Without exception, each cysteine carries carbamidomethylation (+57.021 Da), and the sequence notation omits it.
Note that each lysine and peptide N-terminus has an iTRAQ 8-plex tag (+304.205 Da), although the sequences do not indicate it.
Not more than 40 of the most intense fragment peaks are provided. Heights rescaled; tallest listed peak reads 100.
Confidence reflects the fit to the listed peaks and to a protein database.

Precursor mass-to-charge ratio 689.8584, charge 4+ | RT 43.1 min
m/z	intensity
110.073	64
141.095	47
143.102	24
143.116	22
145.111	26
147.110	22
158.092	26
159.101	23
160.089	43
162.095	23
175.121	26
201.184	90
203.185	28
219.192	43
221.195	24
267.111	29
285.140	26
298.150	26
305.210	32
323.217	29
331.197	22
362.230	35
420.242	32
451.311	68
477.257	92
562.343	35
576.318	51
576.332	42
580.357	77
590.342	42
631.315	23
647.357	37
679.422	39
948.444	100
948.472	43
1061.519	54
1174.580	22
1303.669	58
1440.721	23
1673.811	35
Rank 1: GDVAEGDLIEHFSQFGAVEK
How sure: confident
Formula: C109[13C]14H190N30[15N]2O39
Calculated monoisotopic mass: 2755.4278 Da
Matched intensity: 50%
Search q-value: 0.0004
Taxon: Mus musculus
Order taken from the database: E5-D7, I9-E10, F12-A17
Interpreted peaks: 451.31: y1, 580.36: y2, 679.42: y3, 362.23: b1, 477.26: b2, 576.33: b3, 647.36: b4, 948.44: b7, 1061.52: b8, 1303.67: b10, 1440.72: b11, 562.34: y2-H2O, 576.32: y8-H2O^2, 110.07: imm. H, 305.21: intact tag

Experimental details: Material from Mus musculus was analysed. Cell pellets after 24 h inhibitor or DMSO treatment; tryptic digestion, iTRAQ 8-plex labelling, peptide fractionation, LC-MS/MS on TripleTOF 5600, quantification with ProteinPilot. Recorded for this sample: material: cultured fibroblast cells; time: 24 h treatment; medium: DMEM with 10% fetal bovine serum; mixed in run: normal NIH-3T3 and Ras-transformed NIH-3T3 cells treated with vehicle (DMSO), geldanamycin, PU-H71 or pochoxime A. The digesting enzyme was trypsin. Acquired on TripleTOF 5600.